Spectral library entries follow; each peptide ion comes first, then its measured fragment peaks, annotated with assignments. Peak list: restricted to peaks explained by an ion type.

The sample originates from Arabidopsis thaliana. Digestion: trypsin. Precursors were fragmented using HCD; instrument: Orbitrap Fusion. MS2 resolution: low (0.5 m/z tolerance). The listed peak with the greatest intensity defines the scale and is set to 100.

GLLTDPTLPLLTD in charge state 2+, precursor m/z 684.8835
  217.2,16 = y2-18
  235.1,100 = y2
  284.3,36 = b3
  348.3,18 = y3
  367.2,14 = b4-18
  385.3,16 = b4
  443.4,12 = y4-18
  482.3,24 = b5-18
  500.4,20 = b5
  540.4,56 = y5-18
  541.5,15 = y5-18+i
  558.4,86 = y5
  559.5,18 = y5+i
  597.5,22 = b6
  671.5,14 = y6
  680.5,11 = b7-18
  698.4,17 = b7
  793.5,29 = b8-18
  794.6,11 = b8-18+i
  811.6,46 = b8
  812.5,21 = b8+i
  869.6,10 = y8
  1003.8,9 = b10-18
  1021.7,25 = b10
  1022.6,13 = b10+i
How sure: 0.99

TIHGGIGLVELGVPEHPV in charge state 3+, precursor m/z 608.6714
  215.1,24 = y2 or b2
  289.8,20 = y5^2
  352.3,24 = y3 or b3
  375.3,9 = b8^2
  409.3,3 = b4
  578.4,100 = y5
  618.5,4 = b7-18
  636.5,30 = b7
  637.4,14 = b7+i
  677.5,14 = y6
  678.5,5 = y6+i
  721.6,17 = a8
  734.5,55 = y7
  749.5,73 = b8
  750.6,36 = b8+i
  847.6,18 = y8
  848.6,51 = b9
  849.5,24 = b9+i
  976.7,7 = y9
  977.7,69 = b10
  978.7,34 = b10+i
  1147.9,14 = b12
How sure: 0.99

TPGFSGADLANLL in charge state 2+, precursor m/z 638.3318
  228.2,10 = a3
  245.3,32 = y2
  256.2,5 = b3
  359.3,6 = y3
  375.2,9 = a4
  403.4,6 = b4
  490.3,11 = b5
  529.3,4 = b6-18
  543.4,4 = y5
  547.4,5 = b6
  600.5,8 = b7-18
  618.5,11 = b7
  715.3,10 = b8-18
  733.5,100 = b8
  734.6,41 = b8+i
  818.5,10 = a9
  828.6,29 = b9-18
  829.7,14 = b9-18+i
  846.5,71 = b9
  847.4,29 = b9+i
  899.5,28 = b10-18
  900.5,11 = b10-18+i
  917.5,44 = b10
  918.6,31 = b10+i
  1003.6,9 = y10-17 or a11
  1013.6,24 = b11-18
  1014.6,24 = b11-17
  1015.7,14 = b11-17+i
  1031.6,66 = b11
  1032.6,43 = b11+i
How sure: 0.99

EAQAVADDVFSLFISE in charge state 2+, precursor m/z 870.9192
  235.2,100 = y2
  311.1,35 = b3-18
  329.2,31 = b3
  348.2,24 = y3
  382.3,47 = b4-18
  400.2,31 = b4
  471.3,20 = a5
  495.2,36 = y4
  499.4,30 = b5
  552.2,19 = b6-18
  570.4,28 = b6
  800.4,25 = b8
  899.5,35 = b9
How sure: 0.99